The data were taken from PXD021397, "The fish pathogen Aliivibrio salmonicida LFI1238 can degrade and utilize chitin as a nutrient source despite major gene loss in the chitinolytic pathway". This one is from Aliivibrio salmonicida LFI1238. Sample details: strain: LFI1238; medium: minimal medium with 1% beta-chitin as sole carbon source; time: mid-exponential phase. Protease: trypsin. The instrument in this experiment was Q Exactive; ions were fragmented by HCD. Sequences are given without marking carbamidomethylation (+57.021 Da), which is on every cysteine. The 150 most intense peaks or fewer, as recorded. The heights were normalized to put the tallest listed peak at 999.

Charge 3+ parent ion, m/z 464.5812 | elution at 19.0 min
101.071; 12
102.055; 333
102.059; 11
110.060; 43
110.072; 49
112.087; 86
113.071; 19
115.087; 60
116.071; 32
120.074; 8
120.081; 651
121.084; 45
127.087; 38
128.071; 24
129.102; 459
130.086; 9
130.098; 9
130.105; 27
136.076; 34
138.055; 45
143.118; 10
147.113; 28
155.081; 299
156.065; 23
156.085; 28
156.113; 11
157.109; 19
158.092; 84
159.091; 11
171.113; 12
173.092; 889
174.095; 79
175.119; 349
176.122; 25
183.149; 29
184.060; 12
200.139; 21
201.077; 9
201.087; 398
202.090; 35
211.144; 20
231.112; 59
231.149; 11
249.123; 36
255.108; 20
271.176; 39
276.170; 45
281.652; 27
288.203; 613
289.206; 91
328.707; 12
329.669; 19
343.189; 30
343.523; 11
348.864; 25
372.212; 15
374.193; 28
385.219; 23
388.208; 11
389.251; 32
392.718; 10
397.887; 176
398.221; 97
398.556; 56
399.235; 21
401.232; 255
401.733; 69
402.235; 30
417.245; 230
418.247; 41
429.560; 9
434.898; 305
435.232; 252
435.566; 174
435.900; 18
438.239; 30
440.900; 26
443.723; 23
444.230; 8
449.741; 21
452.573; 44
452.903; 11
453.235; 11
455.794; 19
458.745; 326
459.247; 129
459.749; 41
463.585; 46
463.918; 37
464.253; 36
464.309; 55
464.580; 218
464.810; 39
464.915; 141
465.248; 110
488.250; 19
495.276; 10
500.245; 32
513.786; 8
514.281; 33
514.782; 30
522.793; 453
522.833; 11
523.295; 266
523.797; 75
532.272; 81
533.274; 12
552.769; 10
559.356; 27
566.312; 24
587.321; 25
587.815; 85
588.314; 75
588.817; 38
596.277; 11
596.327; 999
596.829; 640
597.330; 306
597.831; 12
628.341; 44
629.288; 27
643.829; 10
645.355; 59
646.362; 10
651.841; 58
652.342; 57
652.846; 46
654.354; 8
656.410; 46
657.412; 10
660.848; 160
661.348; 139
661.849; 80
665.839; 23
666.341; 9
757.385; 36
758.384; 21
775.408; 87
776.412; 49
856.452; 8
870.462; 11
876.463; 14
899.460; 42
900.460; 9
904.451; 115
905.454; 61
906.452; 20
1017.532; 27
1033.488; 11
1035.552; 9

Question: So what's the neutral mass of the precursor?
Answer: 1390.722 Da, where the mass equals 3 times (m/z − 1.00728).

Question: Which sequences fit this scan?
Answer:
1. AEFKDRIDELR: 99%

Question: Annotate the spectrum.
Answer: 102.055: E immonium; 112.087: R-NH3 immonium; 120.081: F immonium; 121.084: F immonium isotope; 157.109: y1-H2O; 158.092: y1-NH3; 173.092: a2; 174.095: a2 isotope; 175.119: y1; 176.122: y1 isotope; 201.087: b2; 202.090: b2 isotope; 271.176: y2-NH3; 276.170: int FK; 288.203: y2; 289.206: y2 isotope; 348.864: y8+++; 374.193: b6++; 385.219: int DRI; 392.718: y6-NH3++; 397.887: y9+++; 398.221: y9+++ isotope; 398.556: y9+++ 2nd isotope; 399.235: y3-H2O; 401.232: y6++; 401.733: y6++ isotope; 402.235: y6++ 2nd isotope; 417.245: y3; 418.247: y3 isotope; 440.900: y10+++; 449.741: y7-H2O++; 458.745: y7++; 459.247: y7++ isotope; 459.749: y7++ 2nd isotope; 464.580: precursor+++; 464.915: precursor+++ isotope; 465.248: precursor+++ 2nd isotope; 488.250: b8++; 500.245: int DRID; 513.786: y8-H2O++; 514.281: y8-NH3++; 514.782: y8-NH3++ isotope; 522.793: y8++; 523.295: y8++ isotope; 523.797: y8++ 2nd isotope; 532.272: y4; 533.274: y4 isotope; 552.769: b9++; 587.321: y9-H2O++; 587.815: y9-NH3++; 588.314: y9-NH3++ isotope; 588.817: y9-NH3++ 2nd isotope; 596.327: y9++; 596.829: y9++ isotope; 597.330: y9++ 2nd isotope; 597.831: y9++ 3rd isotope; 645.355: y5; 646.362: y5 isotope; 651.841: y10-H2O++; 652.342: y10-H2O++ isotope; 652.846: y10-H2O++ 2nd isotope; 660.848: y10++; 661.348: y10++ isotope; 661.849: y10++ 2nd isotope; 899.460: y7-NH3; 900.460: y7-NH3 isotope